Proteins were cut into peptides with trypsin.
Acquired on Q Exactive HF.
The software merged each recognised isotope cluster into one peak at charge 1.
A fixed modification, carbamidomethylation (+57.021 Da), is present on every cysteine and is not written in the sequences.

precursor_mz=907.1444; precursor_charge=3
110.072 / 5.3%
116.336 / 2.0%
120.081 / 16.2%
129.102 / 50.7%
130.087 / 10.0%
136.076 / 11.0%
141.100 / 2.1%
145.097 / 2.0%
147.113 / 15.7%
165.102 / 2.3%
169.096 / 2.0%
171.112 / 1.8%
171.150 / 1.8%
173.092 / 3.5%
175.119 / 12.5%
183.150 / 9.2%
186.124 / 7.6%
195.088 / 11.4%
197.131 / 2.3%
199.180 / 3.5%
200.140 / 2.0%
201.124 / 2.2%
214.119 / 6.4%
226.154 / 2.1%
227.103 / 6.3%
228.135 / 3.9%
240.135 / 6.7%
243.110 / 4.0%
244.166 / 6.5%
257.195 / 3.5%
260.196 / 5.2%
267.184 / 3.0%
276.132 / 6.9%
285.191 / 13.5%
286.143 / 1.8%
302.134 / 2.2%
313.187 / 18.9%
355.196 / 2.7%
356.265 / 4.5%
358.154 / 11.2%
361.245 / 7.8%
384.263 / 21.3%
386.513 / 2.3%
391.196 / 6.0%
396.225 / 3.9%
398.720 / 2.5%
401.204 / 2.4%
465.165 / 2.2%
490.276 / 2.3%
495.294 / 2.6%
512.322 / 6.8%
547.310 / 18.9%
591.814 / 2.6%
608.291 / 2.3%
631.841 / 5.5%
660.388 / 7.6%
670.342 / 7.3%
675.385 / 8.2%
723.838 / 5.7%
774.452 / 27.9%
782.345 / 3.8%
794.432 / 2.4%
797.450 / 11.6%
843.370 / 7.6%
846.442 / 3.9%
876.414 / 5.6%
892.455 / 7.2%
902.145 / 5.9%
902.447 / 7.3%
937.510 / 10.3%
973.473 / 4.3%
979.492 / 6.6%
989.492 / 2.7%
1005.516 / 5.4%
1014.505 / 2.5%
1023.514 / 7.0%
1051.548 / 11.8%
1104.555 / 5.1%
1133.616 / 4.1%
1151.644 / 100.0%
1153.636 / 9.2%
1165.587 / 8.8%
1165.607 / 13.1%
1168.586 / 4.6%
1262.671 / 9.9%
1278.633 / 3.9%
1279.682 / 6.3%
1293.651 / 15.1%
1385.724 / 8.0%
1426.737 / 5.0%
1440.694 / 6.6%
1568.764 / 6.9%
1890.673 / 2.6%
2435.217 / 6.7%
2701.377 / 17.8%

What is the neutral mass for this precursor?
2718.411 Da, where the mass equals 3 times (m/z − 1.00728).

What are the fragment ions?
147.113,y1
260.196,y2
361.245,y3
547.310,y5
660.388,y6
797.450,y7
1151.644,y10
1279.682,y11
973.473,y16 2+
1104.555,y18 2+
1168.586,y19 2+
2435.217,y20
186.124,b2
285.191,b3
384.263,b4
512.322,b5
675.385,b6
774.452,b7
937.510,b8
1051.548,b9
1165.607,b10
1293.651,b11
1568.764,b13
129.102,y1-H2O
130.087,y1-NH3
1133.616,y10-H2O
1262.671,y11-NH3
631.841,y11-NH3 2+
1014.505,y17-NH3 2+
169.096,b2-NH3
267.184,b3-H2O
495.294,b5-NH3
1278.633,b22-NH3 2+
257.195,a3
356.265,a4
171.112,int. IG
200.140,int. VQ-CO
227.103,int. PE
228.135,int. VQ
243.110,int. NQ
276.132,int. QF
355.196,int. PEK
391.196,int. VQY
401.204,int. IGET
110.072,Imm-H
120.081,Imm-F
136.076,Imm-Y

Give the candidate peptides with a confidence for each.
KGVVQYVYNNQFQPEKHIGETLK - very high, 99%

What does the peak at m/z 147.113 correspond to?
Peak at m/z 147.113, assigned y1: the last residue (K), charge 1+.

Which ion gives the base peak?
The ion observed at m/z 1151.644 is y10. It represents the last 10 residues (PEKHIGETLK), charge 1+.